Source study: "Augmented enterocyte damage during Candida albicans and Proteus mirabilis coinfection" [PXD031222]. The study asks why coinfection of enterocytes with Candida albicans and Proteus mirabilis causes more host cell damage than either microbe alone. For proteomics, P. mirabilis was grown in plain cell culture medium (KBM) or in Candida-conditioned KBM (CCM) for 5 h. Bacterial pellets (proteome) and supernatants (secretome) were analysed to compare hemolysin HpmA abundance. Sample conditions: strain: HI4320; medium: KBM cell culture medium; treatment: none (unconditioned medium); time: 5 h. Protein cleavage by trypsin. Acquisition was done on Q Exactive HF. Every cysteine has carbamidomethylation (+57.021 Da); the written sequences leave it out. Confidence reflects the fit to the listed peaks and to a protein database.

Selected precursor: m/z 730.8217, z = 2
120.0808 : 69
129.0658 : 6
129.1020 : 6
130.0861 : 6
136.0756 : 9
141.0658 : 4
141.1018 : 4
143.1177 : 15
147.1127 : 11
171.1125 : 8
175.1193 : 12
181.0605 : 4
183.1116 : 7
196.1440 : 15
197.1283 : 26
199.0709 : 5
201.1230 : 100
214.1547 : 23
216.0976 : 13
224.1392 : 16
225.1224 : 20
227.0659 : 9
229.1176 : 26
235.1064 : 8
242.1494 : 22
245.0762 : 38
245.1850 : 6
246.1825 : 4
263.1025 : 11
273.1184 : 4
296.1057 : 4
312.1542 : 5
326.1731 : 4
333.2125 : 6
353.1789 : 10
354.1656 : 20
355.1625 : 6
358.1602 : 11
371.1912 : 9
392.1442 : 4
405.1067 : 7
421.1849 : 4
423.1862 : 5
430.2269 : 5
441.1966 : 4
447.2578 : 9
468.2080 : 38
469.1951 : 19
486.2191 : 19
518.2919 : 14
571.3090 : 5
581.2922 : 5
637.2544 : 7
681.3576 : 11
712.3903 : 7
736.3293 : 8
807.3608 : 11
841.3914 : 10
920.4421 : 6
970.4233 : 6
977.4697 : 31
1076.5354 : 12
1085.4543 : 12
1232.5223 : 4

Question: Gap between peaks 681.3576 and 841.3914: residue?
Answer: The step is 160.0338; cysteine (C) with carbamidomethylation has residue mass 160.0306 and matches it.

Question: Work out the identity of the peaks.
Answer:
m/z 147.1127: y1 +K
m/z 246.1825: y2 +V
m/z 333.2125: y3 +S
m/z 447.2578: y4 +N
m/z 518.2919: y5 +A
m/z 681.3576: y6 +Y
m/z 841.3914: y7 +C
m/z 970.4233: y8 +E
m/z 1085.4543: y9 +D
m/z 1232.5223: y10 +F
m/z 229.1176: b2 +DL
m/z 129.1020: y1-H2O
m/z 130.0861: y1-NH3
m/z 430.2269: y4-NH3
m/z 201.1230: a2
m/z 273.1184: internal ANS
m/z 392.1442: internal FDE
m/z 405.1067: internal DEC
m/z 120.0808: imm(F)
m/z 136.0756: imm(Y)

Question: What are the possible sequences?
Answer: {"DLFDECYANSVK": 0.99}

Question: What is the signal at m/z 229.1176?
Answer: The ion b2 gives the peak at m/z 229.1176; it corresponds to the first 2 residues (DL), charge 1+.

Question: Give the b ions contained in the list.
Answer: b2.